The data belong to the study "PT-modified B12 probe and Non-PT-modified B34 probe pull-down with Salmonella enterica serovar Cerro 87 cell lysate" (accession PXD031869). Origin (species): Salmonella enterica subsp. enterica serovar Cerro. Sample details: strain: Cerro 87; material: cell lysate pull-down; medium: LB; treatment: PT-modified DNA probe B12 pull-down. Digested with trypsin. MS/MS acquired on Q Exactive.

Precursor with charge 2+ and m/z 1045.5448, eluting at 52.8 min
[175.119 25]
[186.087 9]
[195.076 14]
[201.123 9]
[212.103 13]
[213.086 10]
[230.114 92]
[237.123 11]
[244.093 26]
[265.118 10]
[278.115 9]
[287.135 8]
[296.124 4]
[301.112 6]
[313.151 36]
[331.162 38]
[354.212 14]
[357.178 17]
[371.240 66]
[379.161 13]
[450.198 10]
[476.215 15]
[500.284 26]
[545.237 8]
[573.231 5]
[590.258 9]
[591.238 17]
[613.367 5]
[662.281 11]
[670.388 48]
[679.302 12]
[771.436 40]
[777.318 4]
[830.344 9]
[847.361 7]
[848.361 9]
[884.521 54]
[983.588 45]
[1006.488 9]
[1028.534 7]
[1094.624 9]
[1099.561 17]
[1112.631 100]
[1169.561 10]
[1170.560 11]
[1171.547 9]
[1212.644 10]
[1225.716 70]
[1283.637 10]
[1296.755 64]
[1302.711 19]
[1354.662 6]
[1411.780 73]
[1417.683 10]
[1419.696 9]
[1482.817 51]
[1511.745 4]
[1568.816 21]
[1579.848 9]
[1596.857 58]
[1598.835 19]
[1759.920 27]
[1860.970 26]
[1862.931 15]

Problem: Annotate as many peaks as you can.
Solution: y1 +R at 175.12, y3 +PV at 371.24, y4 +E at 500.28, y5 +L at 613.37, y6 +G at 670.39, y7 +T at 771.44, y8 +L at 884.52, y9 +V at 983.59, y10 +E at 1112.63, y11 +I at 1225.72, y12 +A at 1296.76, y13 +D at 1411.78, y14 +A at 1482.82, y15 +N at 1596.86, y16 +Y at 1759.92, y17 +T at 1860.97, b2 +TQ at 230.11, b3 +T at 331.16, b6 +YNA at 679.30, y3-NH3 at 354.21, y10-H2O at 1094.62, b2-H2O at 212.10, b2-NH3 at 213.09, b3-H2O at 313.15, b4-H2O at 476.22, b5-H2O at 590.26, b5-NH3 at 591.24, b6-NH3 at 662.28, b8-H2O at 847.36, int(NA) at 186.09, int(TY-CO) at 237.12, int(TY) at 265.12, int(YN) at 278.12, int(NAD) at 301.11, int(TYN) at 379.16, int(TYNA) at 450.20

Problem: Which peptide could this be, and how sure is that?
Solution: TQTYNADAIEVLTGLEPVR
Probability correct: 0.99

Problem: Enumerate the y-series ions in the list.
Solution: y1, y3, y4, y5, y6, y7, y8, y9, y10, y11, y12, y13, y14, y15, y16 and y17.